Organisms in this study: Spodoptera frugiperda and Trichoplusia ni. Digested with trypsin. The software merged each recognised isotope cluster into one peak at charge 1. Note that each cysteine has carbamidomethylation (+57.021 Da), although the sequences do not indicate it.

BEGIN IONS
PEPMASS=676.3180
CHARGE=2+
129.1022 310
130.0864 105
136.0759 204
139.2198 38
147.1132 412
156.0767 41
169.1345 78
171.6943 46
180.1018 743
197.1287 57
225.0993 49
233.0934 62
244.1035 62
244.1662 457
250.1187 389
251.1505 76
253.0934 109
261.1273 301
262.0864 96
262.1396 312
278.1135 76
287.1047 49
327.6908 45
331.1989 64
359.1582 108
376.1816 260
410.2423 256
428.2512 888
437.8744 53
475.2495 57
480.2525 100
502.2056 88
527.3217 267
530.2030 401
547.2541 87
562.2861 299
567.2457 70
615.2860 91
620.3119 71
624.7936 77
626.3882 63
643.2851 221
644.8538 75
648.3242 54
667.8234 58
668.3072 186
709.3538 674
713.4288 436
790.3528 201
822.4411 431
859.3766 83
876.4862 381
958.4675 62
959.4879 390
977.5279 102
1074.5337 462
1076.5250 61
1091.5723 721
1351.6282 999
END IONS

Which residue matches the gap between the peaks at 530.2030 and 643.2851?
With a residue mass of 113.0841, leucine or isoleucine (L/I) matches the gap of 113.0821.

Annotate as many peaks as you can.
1351.6282 is precursor, 709.3538 is y6, 1074.5337 is y9, 822.4411 is y7, 147.1132 is y1, 530.2030 is b4, 959.4879 is y8, 250.1187 is a2, 262.1396 is y2, 129.1022 is y1-H2O, 562.2861 is y5, 376.1816 is y3, 643.2851 is b5, 136.0759 is Y immonium, 790.3528 is b6, 359.1582 is y3-NH3, 130.0864 is y1-NH3, 480.2525 is y8^2+, 615.2860 is a5, 502.2056 is a4, 859.3766 is b7-H2O, 278.1135 is b2, 475.2495 is y4

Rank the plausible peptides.
1. NYDHLFSVNDK (0.99)

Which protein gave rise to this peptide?
Mitochondrial import inner membrane translocase subunit tim16 (LOC113499311, A0A7E5W4E4, Trichoplusia ni), residues 78 to 88.

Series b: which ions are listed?
b2, b4, b5 and b6.

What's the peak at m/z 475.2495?
The identity of the m/z 475.2495 peak is y4: the last 4 residues (VNDK), charge 1+.